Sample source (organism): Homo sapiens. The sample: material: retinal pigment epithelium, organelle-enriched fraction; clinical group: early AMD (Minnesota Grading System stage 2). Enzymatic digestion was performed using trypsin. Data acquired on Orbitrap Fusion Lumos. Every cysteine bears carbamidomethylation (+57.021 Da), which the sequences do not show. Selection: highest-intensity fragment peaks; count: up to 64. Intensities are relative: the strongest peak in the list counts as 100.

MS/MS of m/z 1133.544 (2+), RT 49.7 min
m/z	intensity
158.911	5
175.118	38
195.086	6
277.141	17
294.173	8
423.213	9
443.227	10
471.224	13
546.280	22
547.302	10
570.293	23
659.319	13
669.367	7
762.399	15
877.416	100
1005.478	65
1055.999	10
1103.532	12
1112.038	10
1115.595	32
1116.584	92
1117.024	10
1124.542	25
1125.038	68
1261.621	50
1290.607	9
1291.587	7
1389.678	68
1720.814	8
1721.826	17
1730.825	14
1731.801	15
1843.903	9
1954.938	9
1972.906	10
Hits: {"HRELPEDVGLDASTAESFHR": 0.99}
PTMs: none
Theoretical neutral mass: 2265.0774 Da
Explained intensity: 68%
Bonds covered: 10 of 19
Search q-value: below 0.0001
Protein: Spectrin beta chain, erythrocytic (SPTB, P11277)
Residues: 1817-1836
Organism: Homo sapiens
Neutral mass: 2265.073 Da
Order taken from the database: H1-R2, P5-E6, G9-D11, A12-E16, S17-F18
Peak identities: 877.416 b7, 1125.038 precursor-NH3++, 1389.678 y13, 1005.478 y9, 1261.621 b11, 175.118 y1, 1124.542 precursor-H2O++, 546.280 y4, 277.141 b2-NH3, 1721.826 b16 isotope, 762.399 b6, 1730.825 y16, 1055.999 y19-H2O++, 1972.906 y18, 1290.607 y12, 1843.903 y17, 423.213 b3, 1954.938 b18, 1720.814 b16, 294.173 b2